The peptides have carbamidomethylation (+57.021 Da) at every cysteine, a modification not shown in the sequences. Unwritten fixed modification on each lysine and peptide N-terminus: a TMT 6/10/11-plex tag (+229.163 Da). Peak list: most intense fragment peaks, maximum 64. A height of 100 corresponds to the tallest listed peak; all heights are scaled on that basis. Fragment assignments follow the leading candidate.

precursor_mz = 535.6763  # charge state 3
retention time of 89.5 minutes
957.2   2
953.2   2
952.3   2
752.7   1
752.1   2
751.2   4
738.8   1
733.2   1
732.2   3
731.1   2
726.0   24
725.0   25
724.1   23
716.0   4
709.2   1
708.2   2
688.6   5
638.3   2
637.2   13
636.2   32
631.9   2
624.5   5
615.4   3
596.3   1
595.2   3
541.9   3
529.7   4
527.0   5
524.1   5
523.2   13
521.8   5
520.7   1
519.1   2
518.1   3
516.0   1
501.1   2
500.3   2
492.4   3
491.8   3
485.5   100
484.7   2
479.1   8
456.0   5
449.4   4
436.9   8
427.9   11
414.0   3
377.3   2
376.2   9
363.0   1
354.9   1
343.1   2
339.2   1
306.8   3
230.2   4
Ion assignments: 523.2: y_2 +FK, 636.2: y_3 +L, 751.2: y_4 +D, 631.9: y_8++, 456.0: b_2 +LL, 306.8: b_3++ +R, 427.9: b_5++ +LE, 485.5: b_6++ +D, 541.9: b_7++ +L, 615.4: b_8++ +F, 595.2: b_3-NH3, 376.2: y_1 or y_4++, 529.7: prec-H2O+++, 524.1: y_2 isotope, 596.3: b_3-NH3 isotope, 637.2: y_3 isotope, 752.1: y_4 isotope
Top hit: LLRLEDLFK
Chance of being right: 0.99
Modified residues: only the fixed ones; Elemental formula: C70[13C]8H131N15[15N]2O18; Calculated monoisotopic mass: 1604.0067 Da; Explained intensity: 56%; Backbone bonds with an ion: 7 of 8; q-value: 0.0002; Observed mass: 1604.007 Da; Stretches of unproven order: L4-E5

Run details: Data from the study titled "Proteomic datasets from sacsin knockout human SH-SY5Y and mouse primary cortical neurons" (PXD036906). Origin (species): Mus musculus. Peptides were produced with trypsin as the protease. For these spectra the fragmentation method was CID. Fragment m/z values are accurate only to about 0.5.